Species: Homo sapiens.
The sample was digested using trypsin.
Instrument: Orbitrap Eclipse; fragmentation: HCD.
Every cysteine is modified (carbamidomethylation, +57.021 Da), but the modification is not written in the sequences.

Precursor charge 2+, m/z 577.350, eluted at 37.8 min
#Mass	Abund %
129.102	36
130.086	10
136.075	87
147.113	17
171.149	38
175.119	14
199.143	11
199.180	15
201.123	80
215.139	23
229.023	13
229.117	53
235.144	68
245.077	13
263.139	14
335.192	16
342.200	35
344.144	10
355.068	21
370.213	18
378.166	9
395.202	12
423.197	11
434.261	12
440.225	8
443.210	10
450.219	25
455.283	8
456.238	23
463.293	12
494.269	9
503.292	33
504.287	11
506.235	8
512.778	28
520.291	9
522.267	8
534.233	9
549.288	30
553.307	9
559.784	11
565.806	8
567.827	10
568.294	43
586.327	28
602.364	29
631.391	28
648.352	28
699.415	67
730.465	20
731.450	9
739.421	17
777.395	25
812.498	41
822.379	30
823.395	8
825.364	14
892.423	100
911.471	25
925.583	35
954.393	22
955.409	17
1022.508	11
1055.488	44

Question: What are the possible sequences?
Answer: {"DILILSSHKK": "99%"}

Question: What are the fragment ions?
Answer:
* 147.11 = y1+
* 586.33 = y5+
* 699.42 = y6+
* 812.50 = y7+
* 925.58 = y8+
* 463.29 = y8++
* 229.12 = b2+
* 342.20 = b3+
* 455.28 = b4+
* 129.10 = y1-H2O+
* 130.09 = y1-NH3+
* 201.12 = a2+
* 440.23 = SSHK internal

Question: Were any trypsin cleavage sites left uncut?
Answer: 1, C-terminal to K9.

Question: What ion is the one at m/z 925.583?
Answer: The annotation at m/z 925.583 is y8+, which stands for the last 8 residues (LILSSHKK), charge 1+.